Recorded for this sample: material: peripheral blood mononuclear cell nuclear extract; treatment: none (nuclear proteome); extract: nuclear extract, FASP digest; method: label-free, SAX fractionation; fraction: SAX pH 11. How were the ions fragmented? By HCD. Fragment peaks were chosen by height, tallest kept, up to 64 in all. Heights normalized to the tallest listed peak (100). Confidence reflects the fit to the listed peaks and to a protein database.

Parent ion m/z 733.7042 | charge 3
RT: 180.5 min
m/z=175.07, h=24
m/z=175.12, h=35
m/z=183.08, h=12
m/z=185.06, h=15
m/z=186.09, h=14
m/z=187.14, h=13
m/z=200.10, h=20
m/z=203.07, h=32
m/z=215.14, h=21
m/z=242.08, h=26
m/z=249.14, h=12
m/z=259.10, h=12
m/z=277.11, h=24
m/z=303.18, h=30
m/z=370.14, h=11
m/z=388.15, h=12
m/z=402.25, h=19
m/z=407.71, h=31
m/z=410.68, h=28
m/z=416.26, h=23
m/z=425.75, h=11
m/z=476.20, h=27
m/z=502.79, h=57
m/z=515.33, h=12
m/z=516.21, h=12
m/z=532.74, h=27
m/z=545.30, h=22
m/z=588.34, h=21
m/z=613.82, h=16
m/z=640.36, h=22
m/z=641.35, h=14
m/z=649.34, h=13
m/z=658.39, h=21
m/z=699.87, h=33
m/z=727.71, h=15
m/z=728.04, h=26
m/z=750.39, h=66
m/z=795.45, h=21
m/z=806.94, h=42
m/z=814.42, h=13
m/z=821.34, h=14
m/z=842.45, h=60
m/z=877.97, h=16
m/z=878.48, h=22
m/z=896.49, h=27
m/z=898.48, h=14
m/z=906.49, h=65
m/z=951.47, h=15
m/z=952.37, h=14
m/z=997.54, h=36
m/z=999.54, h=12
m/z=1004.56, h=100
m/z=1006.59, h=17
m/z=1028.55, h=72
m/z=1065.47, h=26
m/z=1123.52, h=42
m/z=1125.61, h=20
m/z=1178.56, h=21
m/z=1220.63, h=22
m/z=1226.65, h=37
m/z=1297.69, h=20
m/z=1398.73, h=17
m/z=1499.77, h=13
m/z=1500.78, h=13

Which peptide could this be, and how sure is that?
DSGQGAALTTATQTTHLELQR, 0.99

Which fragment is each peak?
y13^2+ 750.39, y17^2+ 906.49, y15^2+ 842.45, y14^2+ 806.94, y10 1226.65, y8 997.54, y1 175.12, y12^2+ 699.87, b2 203.07, y2 303.18, y7 896.49, precursor-NH3^3+ 728.04, b3-H2O 242.08, a2 175.07, y3 416.26, y4 545.30, y7-H2O 878.48, int LT 215.14, y6 795.45, y5 658.39, y11 1297.69, y9 1125.61, int GAA 200.10, y12 1398.73, y10^2+ 613.82, y16^2+ 877.97, b2-H2O 185.06, int GQ 186.09, y11^2+ 649.34, y13 13C 1500.78, y13 1499.77, int LT-CO 187.14, b6 516.21, b4 388.15, b4-H2O 370.14

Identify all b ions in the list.
b2, b4 and b6.